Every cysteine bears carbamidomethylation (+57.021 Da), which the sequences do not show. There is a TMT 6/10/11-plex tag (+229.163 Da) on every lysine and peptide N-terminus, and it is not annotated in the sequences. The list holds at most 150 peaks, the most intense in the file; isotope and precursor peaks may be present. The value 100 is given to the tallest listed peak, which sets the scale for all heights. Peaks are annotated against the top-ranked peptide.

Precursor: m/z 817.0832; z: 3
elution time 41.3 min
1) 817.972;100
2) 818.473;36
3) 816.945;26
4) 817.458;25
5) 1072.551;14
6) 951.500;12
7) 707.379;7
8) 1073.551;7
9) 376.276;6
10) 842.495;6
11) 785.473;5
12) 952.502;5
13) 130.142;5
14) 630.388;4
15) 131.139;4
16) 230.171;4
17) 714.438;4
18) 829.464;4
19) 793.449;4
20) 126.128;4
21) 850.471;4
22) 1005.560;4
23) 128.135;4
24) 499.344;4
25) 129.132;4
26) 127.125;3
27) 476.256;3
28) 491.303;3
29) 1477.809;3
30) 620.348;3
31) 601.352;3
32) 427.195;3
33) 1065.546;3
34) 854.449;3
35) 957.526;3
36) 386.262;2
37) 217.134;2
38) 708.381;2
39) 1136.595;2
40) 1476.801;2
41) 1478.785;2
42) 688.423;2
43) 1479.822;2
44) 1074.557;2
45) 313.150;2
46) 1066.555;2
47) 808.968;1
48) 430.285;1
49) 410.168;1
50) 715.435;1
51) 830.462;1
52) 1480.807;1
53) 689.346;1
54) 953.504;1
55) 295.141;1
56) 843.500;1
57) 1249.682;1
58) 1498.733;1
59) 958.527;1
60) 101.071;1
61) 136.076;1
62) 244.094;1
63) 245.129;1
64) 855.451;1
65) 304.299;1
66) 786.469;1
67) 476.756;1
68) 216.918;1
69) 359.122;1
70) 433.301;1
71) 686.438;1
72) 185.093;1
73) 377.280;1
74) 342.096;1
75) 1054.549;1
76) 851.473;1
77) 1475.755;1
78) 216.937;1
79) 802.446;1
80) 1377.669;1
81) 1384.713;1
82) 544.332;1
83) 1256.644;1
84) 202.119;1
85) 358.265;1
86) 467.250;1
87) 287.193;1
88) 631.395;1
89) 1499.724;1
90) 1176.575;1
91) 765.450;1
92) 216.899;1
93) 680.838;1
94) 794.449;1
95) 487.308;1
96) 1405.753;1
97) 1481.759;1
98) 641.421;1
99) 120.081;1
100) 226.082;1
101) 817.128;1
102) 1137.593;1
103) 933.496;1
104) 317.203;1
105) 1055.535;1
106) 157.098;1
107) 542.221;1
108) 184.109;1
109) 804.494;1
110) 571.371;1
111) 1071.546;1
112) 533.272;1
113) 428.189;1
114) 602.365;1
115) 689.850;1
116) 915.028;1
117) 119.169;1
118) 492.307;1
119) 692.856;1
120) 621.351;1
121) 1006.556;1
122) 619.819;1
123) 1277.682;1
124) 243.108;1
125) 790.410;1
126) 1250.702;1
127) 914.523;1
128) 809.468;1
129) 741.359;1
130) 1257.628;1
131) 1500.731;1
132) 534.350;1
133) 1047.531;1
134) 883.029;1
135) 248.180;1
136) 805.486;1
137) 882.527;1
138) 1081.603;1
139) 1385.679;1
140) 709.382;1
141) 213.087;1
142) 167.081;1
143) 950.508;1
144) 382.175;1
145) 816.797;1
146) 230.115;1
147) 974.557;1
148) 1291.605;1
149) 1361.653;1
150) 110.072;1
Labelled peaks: [(376.276, "y1+ +K"), (491.303, "y2+ +D"), (620.348, "y3+ +E"), (707.379, "y4+ +S"), (854.449, "y5+ +F"), (951.500, "y6+ +P"), (476.256, "y6++"), (1065.546, "y7+ +N"), (533.272, "y7++"), (689.346, "y10++ +PSQ"), (317.203, "b1+ +S"), (430.285, "b2+ +I"), (487.308, "b3+ +G"), (544.332, "b4+ +G"), (601.352, "b5+ +G"), (714.438, "b6+ +I"), (829.464, "b7+ +D"), (957.526, "b8+ +Q"), (1072.551, "b9+ +D"), (1256.644, "b11+ +PS"), (1384.713, "b12+ +Q"), (1498.733, "b13+ +N"), (358.265, "y1-H2O+"), (933.496, "y6-H2O+"), (467.250, "y6-H2O++"), (1047.531, "y7-H2O+"), (1176.575, "y8-NH3+"), (680.838, "y10-NH3++"), (1054.549, "b9-H2O+"), (1055.535, "b9-NH3+"), (686.438, "a6+"), (157.098, "int. PS-CO"), (167.081, "int. PS-H2O"), (185.093, "int. PS"), (213.087, "int. DP"), (217.134, "int. PF-CO"), (243.108, "int. QN"), (244.094, "int. DQ"), (245.129, "int. PF"), (295.141, "int. PSQ-H2O"), (313.150, "int. PSQ"), (359.122, "int. DQD"), (427.195, "int. PSQN"), (101.071, "imm. Q"), (120.081, "imm. F"), (230.171, "cleaved tag"), (126.128, "reporter ion"), (127.125, "reporter ion"), (128.135, "reporter ion"), (129.132, "reporter ion"), (130.142, "reporter ion"), (131.139, "reporter ion"), (377.280, "y1+ isotope"), (476.756, "y6++ isotope"), (492.307, "y2+ isotope"), (621.351, "y3+ isotope"), (689.850, "y10++ isotope"), (708.381, "y4+ isotope"), (709.382, "y4+ 2nd isotope"), (715.435, "b6+ isotope"), (830.462, "b7+ isotope"), (855.451, "y5+ isotope"), (952.502, "y6+ isotope"), (953.504, "y6+ 2nd isotope"), (958.527, "b8+ isotope"), (1066.555, "y7+ isotope"), (1073.551, "b9+ isotope"), (1074.557, "b9+ 2nd isotope"), (1499.724, "b13+ isotope"), (1500.731, "b13+ 2nd isotope")]
Sequence: SIGGGIDQDPSQNPFSEDK (99%)
Modified residues: only the fixed ones
Elemental formula: C99[13C]8H167N25[15N]2O38
Monoisotopic mass: 2448.2174 Da
Precursor error: +4.2 ppm
Backbone bonds with an ion: 17 of 18
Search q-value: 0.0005
From protein: Tax1-binding protein 3 (Tax1bp3, Q4QQV1)
Residues: 32-50
Neutral mass: 2448.228 Da
Termini: one end was not made by the enzyme
Stretches of unproven order: P10-S11

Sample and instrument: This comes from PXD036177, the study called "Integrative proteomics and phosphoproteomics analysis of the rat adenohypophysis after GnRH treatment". Species: Rattus norvegicus. Sample conditions: material: adenohypophysis; multiplexed conditions: negative control and GnRH (gonadorelin) treated. Proteolytic enzyme: trypsin. Instrument and fragmentation method: Q Exactive HF, HCD.